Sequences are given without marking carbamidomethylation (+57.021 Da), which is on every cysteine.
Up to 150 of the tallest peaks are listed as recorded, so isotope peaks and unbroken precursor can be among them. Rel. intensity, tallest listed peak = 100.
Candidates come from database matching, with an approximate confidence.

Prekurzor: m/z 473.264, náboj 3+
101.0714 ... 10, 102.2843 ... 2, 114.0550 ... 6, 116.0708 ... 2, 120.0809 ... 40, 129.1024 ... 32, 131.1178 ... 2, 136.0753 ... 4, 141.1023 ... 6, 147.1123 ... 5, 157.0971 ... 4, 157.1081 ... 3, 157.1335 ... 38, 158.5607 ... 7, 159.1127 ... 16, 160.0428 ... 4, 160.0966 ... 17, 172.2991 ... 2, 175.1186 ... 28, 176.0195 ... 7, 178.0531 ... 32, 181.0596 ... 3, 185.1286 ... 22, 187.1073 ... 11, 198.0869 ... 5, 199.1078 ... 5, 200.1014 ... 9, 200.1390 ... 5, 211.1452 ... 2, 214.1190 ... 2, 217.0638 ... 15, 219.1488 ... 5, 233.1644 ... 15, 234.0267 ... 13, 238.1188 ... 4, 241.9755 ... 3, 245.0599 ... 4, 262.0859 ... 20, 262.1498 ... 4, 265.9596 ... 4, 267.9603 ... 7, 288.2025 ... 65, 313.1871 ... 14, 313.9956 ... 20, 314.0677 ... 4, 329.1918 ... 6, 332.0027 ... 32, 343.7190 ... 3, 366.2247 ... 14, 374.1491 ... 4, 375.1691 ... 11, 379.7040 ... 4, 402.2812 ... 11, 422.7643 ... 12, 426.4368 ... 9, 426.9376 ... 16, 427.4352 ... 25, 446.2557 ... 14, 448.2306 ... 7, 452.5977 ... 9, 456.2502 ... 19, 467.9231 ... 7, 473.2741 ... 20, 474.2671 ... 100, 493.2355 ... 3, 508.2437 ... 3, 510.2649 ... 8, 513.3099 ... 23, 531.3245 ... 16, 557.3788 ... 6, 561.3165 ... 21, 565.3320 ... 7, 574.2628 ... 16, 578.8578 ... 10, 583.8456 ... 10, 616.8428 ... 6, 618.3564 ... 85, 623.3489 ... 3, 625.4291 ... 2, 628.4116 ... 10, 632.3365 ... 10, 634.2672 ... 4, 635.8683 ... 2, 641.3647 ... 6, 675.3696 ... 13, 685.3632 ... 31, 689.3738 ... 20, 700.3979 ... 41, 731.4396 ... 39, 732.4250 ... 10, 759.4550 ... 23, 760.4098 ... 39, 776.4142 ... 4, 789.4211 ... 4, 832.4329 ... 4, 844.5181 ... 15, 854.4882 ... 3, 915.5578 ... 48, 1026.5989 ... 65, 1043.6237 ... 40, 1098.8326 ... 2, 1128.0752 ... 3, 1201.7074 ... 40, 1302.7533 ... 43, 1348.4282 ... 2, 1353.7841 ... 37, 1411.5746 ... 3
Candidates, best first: {"M(+15.99)NIQALLSEKVR": 0.99}
Formula: C60H108N18O19S | Calculated monoisotopic mass: 1416.7759 Da | Bonds covered: 10 of 11 | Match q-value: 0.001 | Taxon: Escherichia coli | Neutral mass: 1416.770 Da | Residues the ladder does not order: K10-V11
Assignments:
618.36  y5
1026.60  y9-17
915.56  y8
1043.62  y9
731.44  y6
175.12  y1
513.31  y4-18
262.09  b2
531.32  y4
574.26  b5
844.52  y7
313.19  int IQA
366.22  y6^2+
422.76  y7^2+
375.17  b3
402.28  y3
101.07  Imm-Q
578.86  y10^2+
510.26  b5-64
198.09  b2-64
245.06  b2-17
623.35  b6-64
157.11  y1-18
635.87  y11^2+

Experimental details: Sample from Escherichia coli. Experimental condition: strain: chi1488 (minicell-producing); material: minicells (cell poles); extract: anti-GFP pull-down of MS2-GFP-bound RNA, on-bead tryptic digest. The digesting enzyme was trypsin. These spectra were measured on Q Exactive Plus. Fragment m/z values are singly charged equivalents where a charge could be assigned, and as recorded otherwise.